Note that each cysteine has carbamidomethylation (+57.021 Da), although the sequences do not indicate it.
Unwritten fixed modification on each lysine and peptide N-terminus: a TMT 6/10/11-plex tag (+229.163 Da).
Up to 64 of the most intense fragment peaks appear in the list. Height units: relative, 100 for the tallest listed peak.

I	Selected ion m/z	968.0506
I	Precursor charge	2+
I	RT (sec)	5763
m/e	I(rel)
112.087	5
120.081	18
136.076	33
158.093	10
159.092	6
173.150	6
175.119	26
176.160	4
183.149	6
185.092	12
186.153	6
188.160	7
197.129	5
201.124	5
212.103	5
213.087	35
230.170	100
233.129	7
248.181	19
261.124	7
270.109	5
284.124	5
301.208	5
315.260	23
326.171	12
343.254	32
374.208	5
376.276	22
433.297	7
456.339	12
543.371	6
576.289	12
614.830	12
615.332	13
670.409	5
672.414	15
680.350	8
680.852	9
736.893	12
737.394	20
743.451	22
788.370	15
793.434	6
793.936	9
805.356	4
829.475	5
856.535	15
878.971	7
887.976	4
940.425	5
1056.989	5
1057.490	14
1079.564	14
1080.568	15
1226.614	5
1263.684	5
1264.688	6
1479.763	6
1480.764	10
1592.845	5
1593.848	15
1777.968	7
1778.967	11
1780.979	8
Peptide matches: {"ILSEALPYLQQFAGR": 0.99}
Modified residues: only the fixed ones
Chemical formula: C87[13C]4H144N21[15N]O24
Theoretical neutral mass: 1934.0828 Da
Intensity explained: 49%
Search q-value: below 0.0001
From protein: Acetylglutamate kinase (argB, Q6V1L5)
Position in protein: 16-30
Taxon: Synechococcus elongatus
Neutral mass: 1934.087 Da
Stretches of unproven order: P7-G14
Ions assigned: 230.170 -> intact tag, 136.076 -> Imm-Y, 343.254 -> b1, 175.119 -> y1, 315.260 -> a1, 743.451 -> b5, 120.081 -> Imm-F, 672.414 -> b4, 856.535 -> b6, 1080.568 -> y9+i, 1079.564 -> y9, 456.339 -> b2, 158.093 -> y1-NH3, 1480.764 -> y13+i, 1264.688 -> y11+i, 543.371 -> b3, 1479.763 -> y13, 112.087 -> Imm-R-NH3, 1592.845 -> y14, 374.208 -> int(LPY), 1263.684 -> y11

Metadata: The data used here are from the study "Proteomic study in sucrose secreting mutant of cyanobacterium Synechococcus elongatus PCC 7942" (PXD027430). The sample was sourced from Synechococcus elongatus PCC 7942 = FACHB-805. Protein pellets digested with trypsin in ammonium bicarbonate/trifluoroethanol after TCEP/iodoacetamide; C18 StageTip cleanup; TMT labelling, pooled, SepPak cleanup; nanoLC C18 125 min gradient; Q Exactive HF-X, top-10 HCD. Recorded for this sample: strain: PCC 7942. Protein digestion was performed with trypsin.